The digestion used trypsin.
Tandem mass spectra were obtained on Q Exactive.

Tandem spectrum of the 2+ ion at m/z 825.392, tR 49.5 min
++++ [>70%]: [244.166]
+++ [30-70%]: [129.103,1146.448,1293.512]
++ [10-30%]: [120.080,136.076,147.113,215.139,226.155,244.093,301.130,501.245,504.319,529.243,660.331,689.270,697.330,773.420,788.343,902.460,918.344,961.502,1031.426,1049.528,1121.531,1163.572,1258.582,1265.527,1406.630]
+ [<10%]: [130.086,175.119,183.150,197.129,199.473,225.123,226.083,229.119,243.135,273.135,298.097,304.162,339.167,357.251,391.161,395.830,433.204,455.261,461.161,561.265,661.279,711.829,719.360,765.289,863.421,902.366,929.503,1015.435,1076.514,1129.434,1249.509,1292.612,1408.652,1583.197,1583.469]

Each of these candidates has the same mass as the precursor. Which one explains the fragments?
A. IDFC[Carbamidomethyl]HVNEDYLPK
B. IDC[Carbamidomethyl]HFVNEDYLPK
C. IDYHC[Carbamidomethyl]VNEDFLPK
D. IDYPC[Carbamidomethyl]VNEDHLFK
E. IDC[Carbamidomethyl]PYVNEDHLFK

It's C: IDYHC[Carbamidomethyl]VNEDFLPK.

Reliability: 90%
Ions assigned: 120.080 imm F, 129.103 y_1-H2O, 130.086 y_1-NH3, 136.076 imm Y, 147.113 y_1, 226.083 int(NE-H2O), 226.155 y_2-H2O, 229.119 b_2, 244.093 int(NE), 244.166 y_2, 273.135 int(YH-CO), 298.097 int(HC[Carbamidomethyl]), 301.130 int(YH), 357.251 y_3, 461.161 int(YHC[Carbamidomethyl]), 501.245 a_4, 504.319 y_4, 529.243 b_4, 561.265 y_9++, 661.279 a_5, 689.270 b_5, 788.343 b_6, 961.502 y_8, 1031.426 b_8, 1121.531 y_9, 1129.434 b_9-NH3, 1146.448 b_9, 1258.582 y_10, 1265.527 a_10, 1293.512 b_10, 1406.630 b_11
Likely co-fragmented peptide: EINENFEIVQEER (2+), giving 175.119 y_1, 243.135 b_2, 304.162 y_2, 433.204 y_3, 660.331 y_5, 773.420 y_6, 902.460 y_7, 1049.528 y_8, 1163.572 y_9, 1292.612 y_10